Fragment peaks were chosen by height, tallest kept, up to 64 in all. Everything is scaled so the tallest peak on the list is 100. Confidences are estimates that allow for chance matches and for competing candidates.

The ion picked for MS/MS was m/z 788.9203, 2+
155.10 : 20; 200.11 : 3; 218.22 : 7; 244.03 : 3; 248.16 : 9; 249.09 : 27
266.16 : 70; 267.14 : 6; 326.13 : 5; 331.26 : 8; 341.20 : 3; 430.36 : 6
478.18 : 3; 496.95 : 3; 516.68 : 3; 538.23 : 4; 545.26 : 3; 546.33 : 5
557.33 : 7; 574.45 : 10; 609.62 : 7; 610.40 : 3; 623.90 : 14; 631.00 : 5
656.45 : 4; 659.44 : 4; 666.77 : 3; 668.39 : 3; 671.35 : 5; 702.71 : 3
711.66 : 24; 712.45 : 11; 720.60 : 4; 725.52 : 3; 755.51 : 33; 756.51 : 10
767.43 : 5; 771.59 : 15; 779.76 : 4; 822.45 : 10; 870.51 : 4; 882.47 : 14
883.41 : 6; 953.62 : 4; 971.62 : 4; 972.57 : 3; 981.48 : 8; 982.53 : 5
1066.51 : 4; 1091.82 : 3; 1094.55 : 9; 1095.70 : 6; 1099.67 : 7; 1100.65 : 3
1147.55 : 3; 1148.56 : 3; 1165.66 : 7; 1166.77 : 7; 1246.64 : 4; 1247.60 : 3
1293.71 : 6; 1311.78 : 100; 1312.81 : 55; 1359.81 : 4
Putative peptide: HQPDKTDPIDVLAK, probability 99%
Modified residues: none | Precursor error: +0.2 ppm | Share of listed intensity explained: 69% | Backbone bonds with an ion: 10 of 13
Peak annotations: 200.11 -> y2-H2O, 218.22 -> y2, 248.16 -> b2-H2O, 249.09 -> b2-NH3, 266.16 -> b2, 331.26 -> y3, 430.36 -> y4, 478.18 -> b4, 545.26 -> y5, 574.45 -> b10^2, 623.90 -> b11^2, 656.45 -> y12^2, 711.66 -> y13-H2O^2, 720.60 -> y13^2, 755.51 -> y7, 756.51 -> y7 isotope, 822.45 -> b7, 870.51 -> y8, 953.62 -> y9-H2O, 971.62 -> y9, 1099.67 -> y10, 1100.65 -> y10 isotope, 1147.55 -> b10, 1148.56 -> b10 isotope, 1246.64 -> b11, 1247.60 -> b11 isotope, 1293.71 -> y12-H2O, 1311.78 -> y12, 1312.81 -> y12 isotope, 1359.81 -> b12

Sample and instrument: Recorded for this sample: organism: enrichment culture (Acetobacterium wieringae and Comamonas sp.); material: cells; medium: H2/bicarbonate minimal medium; treatment: isoprene; time: 10 days. Proteins were digested with trypsin. Instrument: Orbitrap Fusion Lumos, HCD. Fragment masses are of low resolution, good to about 0.5 m/z.